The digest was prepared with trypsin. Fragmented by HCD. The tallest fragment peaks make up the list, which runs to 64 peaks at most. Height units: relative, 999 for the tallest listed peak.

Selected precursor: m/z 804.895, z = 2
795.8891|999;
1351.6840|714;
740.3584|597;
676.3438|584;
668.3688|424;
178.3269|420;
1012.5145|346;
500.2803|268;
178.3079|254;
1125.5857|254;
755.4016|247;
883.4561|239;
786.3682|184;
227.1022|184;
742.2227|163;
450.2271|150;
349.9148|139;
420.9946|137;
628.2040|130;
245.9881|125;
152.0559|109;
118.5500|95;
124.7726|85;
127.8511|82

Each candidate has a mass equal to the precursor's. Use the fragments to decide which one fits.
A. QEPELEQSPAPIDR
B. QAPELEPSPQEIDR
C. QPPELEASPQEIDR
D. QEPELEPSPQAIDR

The peptide is QEPELEQSPAPIDR (A).

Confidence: 99%
Identified fragments:
227.1022: internal-EP
500.2803: y4
668.3688: y6
676.3438: y12 2+
755.4016: y7
795.8891: parent-H2O 2+
883.4561: y8
1125.5857: y10
1351.6840: y12